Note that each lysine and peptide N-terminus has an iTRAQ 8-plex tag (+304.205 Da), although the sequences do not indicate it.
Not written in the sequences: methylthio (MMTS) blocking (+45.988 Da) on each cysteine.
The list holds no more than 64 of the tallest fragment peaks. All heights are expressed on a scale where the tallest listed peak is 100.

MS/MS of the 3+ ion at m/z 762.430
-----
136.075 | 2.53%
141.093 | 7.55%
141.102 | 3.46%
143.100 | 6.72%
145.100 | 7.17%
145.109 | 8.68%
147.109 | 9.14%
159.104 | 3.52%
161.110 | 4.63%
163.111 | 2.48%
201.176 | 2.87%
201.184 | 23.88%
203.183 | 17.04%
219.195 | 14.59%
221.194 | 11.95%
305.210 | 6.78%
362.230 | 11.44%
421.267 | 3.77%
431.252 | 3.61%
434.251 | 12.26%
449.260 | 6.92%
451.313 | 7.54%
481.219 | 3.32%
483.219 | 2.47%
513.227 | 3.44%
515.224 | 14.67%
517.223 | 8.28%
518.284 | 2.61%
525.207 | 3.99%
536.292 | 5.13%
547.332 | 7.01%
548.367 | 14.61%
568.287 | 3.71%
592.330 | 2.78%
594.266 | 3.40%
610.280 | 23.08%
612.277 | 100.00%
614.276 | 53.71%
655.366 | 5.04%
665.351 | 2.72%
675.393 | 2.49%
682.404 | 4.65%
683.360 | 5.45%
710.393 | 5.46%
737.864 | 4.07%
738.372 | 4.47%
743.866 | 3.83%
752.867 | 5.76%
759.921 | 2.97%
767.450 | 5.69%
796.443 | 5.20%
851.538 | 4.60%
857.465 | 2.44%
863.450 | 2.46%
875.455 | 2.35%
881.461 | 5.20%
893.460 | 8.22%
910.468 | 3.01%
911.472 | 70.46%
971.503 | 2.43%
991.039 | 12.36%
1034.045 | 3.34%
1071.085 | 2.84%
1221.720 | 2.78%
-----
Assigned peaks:
* 451.313 = y1 +K
* 767.450 = y5
* 434.251 = b1 +E
* 547.332 = b2 +L
* 710.393 = b3 +Y
* 857.465 = b4 +F
* 971.503 = b5 +N
* 759.921 = b7²⁺ +KD
* 682.404 = a3
* 136.075 = immonium Y
* 305.210 = intact tag
Top hit: ELYFNKDGSATK (0.90)
Modifications: only the fixed ones | Chemical formula: C82[13C]21H165N24[15N]3O30 | Bonds covered: 7 of 11 | Precursor neutral mass: 2284.268 Da

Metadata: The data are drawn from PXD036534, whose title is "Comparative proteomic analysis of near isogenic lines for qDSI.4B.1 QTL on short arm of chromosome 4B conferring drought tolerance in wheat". Sample species: Triticum aestivum. Sample conditions: strain: near-isogenic line pair qDSI.4B.1-8; material: flag leaf; time: 7 days after anthesis; fraction: 8. The digest was prepared with trypsin. The instrument was Q Exactive HF.